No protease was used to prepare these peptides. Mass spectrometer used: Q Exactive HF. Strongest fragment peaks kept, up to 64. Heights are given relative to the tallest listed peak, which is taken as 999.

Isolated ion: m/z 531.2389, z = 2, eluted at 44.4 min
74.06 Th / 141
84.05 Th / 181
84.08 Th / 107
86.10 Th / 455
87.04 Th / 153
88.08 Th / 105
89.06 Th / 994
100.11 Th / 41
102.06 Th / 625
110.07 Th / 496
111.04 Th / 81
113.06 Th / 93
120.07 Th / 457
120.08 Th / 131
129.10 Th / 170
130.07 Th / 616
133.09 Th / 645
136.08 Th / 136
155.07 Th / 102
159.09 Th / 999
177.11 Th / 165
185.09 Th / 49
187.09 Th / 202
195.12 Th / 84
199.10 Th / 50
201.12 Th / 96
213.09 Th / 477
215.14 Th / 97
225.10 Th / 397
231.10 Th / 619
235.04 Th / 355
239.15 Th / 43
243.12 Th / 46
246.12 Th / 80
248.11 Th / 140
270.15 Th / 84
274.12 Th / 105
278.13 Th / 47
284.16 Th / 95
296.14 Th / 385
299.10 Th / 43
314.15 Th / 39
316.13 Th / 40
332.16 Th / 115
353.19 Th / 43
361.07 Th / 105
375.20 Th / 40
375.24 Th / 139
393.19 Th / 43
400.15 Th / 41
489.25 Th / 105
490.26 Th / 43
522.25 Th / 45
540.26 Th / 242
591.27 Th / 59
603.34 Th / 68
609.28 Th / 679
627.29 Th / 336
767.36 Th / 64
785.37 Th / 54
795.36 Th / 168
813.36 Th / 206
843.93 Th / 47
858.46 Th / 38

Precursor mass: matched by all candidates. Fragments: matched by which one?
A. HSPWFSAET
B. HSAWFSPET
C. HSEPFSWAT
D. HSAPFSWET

D, namely HSAPFSWET. Counting the matched b and y ions gives 3 for A, 4 for B, 2 for C and 8 for D.

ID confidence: 0.99
Fragment matches:
imm. T	74.06
imm. E-H2O	84.05
y1-H2O	102.06
imm. H	110.07
y1	120.07
imm. F	120.08
imm. W	159.09
b2	225.10
y2-H2O	231.10
SW-CO internal	246.12
SW internal	274.12
b3-H2O	278.13
b3	296.14
b6²⁺	314.15
WE internal	316.13
PFS internal	332.16
b4	393.19
b5-H2O	522.25
b5	540.26
b6-H2O	609.28
b6	627.29
a7	785.37
b7-H2O	795.36
b7	813.36